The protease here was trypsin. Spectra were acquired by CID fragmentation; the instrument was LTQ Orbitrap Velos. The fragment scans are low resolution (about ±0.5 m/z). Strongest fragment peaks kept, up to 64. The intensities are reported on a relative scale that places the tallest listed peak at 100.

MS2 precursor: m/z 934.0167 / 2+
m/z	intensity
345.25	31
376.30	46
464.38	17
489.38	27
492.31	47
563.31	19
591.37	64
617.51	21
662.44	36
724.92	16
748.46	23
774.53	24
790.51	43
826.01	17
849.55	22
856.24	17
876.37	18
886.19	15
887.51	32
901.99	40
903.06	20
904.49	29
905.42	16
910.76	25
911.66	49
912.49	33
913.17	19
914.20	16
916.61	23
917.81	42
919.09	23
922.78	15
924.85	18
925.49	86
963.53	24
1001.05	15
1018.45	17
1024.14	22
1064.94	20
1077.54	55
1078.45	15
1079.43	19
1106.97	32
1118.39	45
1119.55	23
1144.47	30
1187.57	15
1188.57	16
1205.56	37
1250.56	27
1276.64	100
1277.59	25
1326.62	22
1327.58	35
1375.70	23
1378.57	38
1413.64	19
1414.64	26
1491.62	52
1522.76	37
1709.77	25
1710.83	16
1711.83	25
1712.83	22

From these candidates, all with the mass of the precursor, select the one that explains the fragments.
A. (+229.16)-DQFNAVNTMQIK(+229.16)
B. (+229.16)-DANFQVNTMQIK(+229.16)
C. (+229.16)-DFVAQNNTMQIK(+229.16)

Option C, (+229.16)-DFVAQNNTMQIK(+229.16). Number of matched b and y ions: 14 for A, 14 for B and 22 for C.

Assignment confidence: secure
What each peak is:
345.25: b1
376.30: y1
464.38: a2
489.38: y2
492.31: b2
563.31: a3
591.37: b3
617.51: y3
662.44: b4
748.46: y4
790.51: b5
849.55: y5
887.51: b6-NH3
904.49: b6
905.42: b6 isotope
925.49: precursor-H2O^2
963.53: y6
1018.45: b7
1077.54: y7
1078.45: y7 isotope
1187.57: y8-H2O
1188.57: y8-NH3
1205.56: y8
1250.56: b9
1276.64: y9
1277.59: y9 isotope
1375.70: y10
1378.57: b10
1491.62: b11
1522.76: y11